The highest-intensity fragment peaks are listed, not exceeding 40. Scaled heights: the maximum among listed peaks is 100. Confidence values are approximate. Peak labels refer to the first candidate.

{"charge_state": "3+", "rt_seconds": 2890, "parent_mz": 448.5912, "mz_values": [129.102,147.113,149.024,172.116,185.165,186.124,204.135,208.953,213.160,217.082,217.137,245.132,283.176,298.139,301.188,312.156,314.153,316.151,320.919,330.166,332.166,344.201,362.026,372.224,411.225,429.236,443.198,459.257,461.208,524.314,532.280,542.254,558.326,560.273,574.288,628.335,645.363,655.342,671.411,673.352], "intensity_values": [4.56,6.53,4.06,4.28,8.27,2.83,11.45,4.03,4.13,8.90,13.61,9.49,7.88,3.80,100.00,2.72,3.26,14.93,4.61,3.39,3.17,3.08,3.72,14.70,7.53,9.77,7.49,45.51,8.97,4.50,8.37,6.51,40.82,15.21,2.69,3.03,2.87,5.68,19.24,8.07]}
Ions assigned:
- y1 +K, 147.113
- y2 +G, 204.135
- y3 +P, 301.188
- y4 +A, 372.224
- y5 +S, 459.257
- y6 +V, 558.326
- y7 +L, 671.411
- b2 +ML, 245.132
- b3 +S, 332.166
- b4 +E, 461.208
- b5 +V, 560.273
- y1-H2O, 129.102
- y2-H2O, 186.124
- y3-H2O, 283.176
- b3-H2O, 314.153
- b4-H2O, 443.198
- a2, 217.137
- a5, 532.280
- VL-CO internal, 185.165
- VL internal, 213.160
- SE internal, 217.082
- SEV-H2O internal, 298.139
- LSE-H2O internal, 312.156
- SEV internal, 316.151
- LSE internal, 330.166
- LSEV internal, 429.236
Best hit: MLSEVLLVSAPGK (confidence 99%)
Modified residues: none | Molecular formula: C60H106N14O18S | Calculated mass: 1342.7530 Da | Source protein: Mevalonate kinase (MVK, Q03426) | Residues: 1-13

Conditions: The sample material stems from Homo sapiens. Proteolysis was carried out with trypsin. For these spectra the fragmentation method was HCD.